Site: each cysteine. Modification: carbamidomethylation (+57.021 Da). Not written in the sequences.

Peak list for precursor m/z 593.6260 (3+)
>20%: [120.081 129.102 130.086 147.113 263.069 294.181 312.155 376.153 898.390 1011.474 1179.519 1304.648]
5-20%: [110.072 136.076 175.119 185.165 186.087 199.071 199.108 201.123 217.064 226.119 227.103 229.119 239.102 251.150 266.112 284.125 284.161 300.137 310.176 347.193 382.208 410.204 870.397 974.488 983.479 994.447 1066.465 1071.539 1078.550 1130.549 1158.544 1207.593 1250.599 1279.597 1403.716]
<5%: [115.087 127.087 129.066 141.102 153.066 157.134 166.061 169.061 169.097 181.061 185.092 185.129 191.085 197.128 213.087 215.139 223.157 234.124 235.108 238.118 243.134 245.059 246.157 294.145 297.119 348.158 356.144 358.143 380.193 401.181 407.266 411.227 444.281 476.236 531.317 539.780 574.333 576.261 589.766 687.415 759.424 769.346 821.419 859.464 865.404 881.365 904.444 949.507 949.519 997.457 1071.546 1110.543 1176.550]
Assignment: M[Oxidation]DLVPEEQREEIFK
Probability: 99%
Modified residues: oxidation on M1; Formula: C77H123N19O27S; Bond coverage: 10 of 13; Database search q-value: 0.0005; Taxon: Spodoptera frugiperda
Interpreted peaks:
120.081 → immonium F
129.102 → y1-H2O
130.086 → y1-NH3
147.113 → y1
199.071 → b2-CH4SO
245.059 → b2-H2O
263.069 → b2
294.181 → y2
312.155 → b3-CH4SO
348.158 → a3
356.144 → internal-PEE
358.143 → b3-H2O
376.153 → b3
407.266 → y3
411.227 → y6++
539.780 → y8++
769.346 → internal-PEEQRE
949.507 → y7
1078.550 → y8
1207.593 → y9
1304.648 → y10
1403.716 → y11

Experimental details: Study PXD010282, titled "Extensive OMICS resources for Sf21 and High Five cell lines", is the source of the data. The study's record names Spodoptera frugiperda and Trichoplusia ni. Conditions of this sample: strain: Sf21; material: cells; extract: tryptic peptides, high pH reversed-phase prefractionated; method: MaxQuant Andromeda peak list, HCD FTMS. Protein digestion was performed with trypsin. The peak lists were processed by MaxQuant, which moves fragments of known charge to their 1+ m/z.